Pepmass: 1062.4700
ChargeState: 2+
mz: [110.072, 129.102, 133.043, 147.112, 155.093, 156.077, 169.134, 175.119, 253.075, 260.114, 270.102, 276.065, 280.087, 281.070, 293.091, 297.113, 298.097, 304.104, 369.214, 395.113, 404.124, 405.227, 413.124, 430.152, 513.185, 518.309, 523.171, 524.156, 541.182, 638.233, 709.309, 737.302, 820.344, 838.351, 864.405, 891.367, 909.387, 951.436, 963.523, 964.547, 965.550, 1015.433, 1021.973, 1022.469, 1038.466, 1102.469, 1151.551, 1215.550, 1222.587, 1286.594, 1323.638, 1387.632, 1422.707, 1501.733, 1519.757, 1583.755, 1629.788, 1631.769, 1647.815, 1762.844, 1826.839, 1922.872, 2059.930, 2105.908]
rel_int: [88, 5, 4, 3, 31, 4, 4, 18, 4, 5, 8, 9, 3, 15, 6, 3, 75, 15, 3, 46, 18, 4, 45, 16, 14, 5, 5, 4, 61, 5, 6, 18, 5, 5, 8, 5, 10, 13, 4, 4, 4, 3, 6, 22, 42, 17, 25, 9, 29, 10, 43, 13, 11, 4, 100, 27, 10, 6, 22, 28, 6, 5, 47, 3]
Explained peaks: 110.072 Imm-H, 133.043 Imm-C(cam), 175.119 y1, 270.102 a2, 276.065 C[Carbamidomethyl]D internal, 280.087 b2-H2O, 298.097 b2, 369.214 PVTA internal, 395.113 b3-H2O, 404.124 C[Carbamidomethyl]DQ internal, 405.227 y3-CH4SO, 413.124 b3, 513.185 a4, 518.309 y4-CH4SO, 523.171 b4-H2O, 524.156 b4-NH3, 541.182 b4, 638.233 b5, 709.309 a6, 737.302 b6, 820.344 b7-H2O, 838.351 b7, 864.405 y7-CH4SO, 909.387 b8, 951.436 y8-CH4SO, 1015.433 y8, 1022.469 b9, 1038.466 y9-CH4SO, 1102.469 y9, 1151.551 y10-CH4SO, 1215.550 y10, 1222.587 y11-CH4SO, 1286.594 y11, 1323.638 y12-CH4SO, 1387.632 y12, 1422.707 y13-CH4SO, 1519.757 y14-CH4SO, 1583.755 y14, 1647.815 y15-CH4SO, 1762.844 y16-CH4SO, 1826.839 y16, 1922.872 y17-CH4SO
Leading candidate: HC[Carbamidomethyl]DQPVTAISSGC[Carbamidomethyl]ELFM[Oxidation]R - 99%
Modifications: carbamidomethylation on C2, carbamidomethylation on C13 and oxidation on M17; Theoretical neutral mass: 2122.9234 Da; Mass error: +0.9 ppm; Matched intensity: 81%; Bond coverage: 10 of 17; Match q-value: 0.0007; Observed mass: 2122.925 Da; Order not fixed by the main ion series: H1-C2, S11-M17

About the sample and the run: The study's record names Spodoptera frugiperda and Trichoplusia ni. Conditions of this sample: strain: Sf21; material: cells; extract: tryptic peptides, high pH reversed-phase prefractionated; method: MaxQuant Andromeda peak list, HCD FTMS. Protein cleavage by trypsin. The peak lists were processed by MaxQuant, which moves fragments of known charge to their 1+ m/z.